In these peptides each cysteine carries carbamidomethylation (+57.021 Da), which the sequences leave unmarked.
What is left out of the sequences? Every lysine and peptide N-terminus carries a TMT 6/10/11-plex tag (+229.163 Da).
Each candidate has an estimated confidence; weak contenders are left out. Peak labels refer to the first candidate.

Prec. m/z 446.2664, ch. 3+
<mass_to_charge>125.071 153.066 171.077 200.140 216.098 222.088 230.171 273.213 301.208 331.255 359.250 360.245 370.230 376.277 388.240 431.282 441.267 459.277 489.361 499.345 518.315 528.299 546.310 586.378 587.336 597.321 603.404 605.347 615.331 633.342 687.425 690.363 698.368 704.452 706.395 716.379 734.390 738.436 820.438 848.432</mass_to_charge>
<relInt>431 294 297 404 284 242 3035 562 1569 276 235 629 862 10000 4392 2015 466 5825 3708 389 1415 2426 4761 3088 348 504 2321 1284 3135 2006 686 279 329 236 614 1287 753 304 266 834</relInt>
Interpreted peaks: 376.28 = y1; 489.36 = y2; 603.40 = y3; 704.45 = y4; 301.21 = b1; 388.24 = b2; 459.28 = b3; 546.31 = b4; 633.34 = b5; 734.39 = b6; 848.43 = b7; 359.25 = y1-NH3; 586.38 = y3-NH3; 687.43 = y4-NH3; 370.23 = b2-H2O; 441.27 = b3-H2O; 528.30 = b4-H2O; 615.33 = b5-H2O; 716.38 = b6-H2O; 273.21 = a1; 360.25 = a2; 431.28 = a3; 518.32 = a4; 605.35 = a5; 706.40 = a6; 820.44 = a7; 216.10 = internal TN; 230.17 = cleaved tag
Peptide call: ASASSTNLK (0.99)
Modifications: only the fixed ones
Theoretical neutral mass: 1335.7764 Da
Mass error: +0.7 ppm
Explained intensity: 93%
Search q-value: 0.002
Residues the ladder does not order: none

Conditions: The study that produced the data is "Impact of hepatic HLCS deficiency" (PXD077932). In terms of species, the sample is from Mus musculus. Liver lysed in 8 M urea/TEAB, digested with LysC and trypsin, TMT 10-plex labelled, basic pH reverse-phase fractionation into 24 fractions, each run 2 h on Easy nLC 1200 with Orbitrap Fusion Lumos, HCD MS2. Conditions of this sample: run type: fraction series; material: liver; genotype: Hlcs floxed; time: 24 h fasted; tmt mix: eGFP-injected control and iCre-injected Hlcs liver knockout; fraction: 3. Protein digestion was performed with trypsin. The fragmentation method was HCD, and the measurements were made on Orbitrap Fusion Lumos.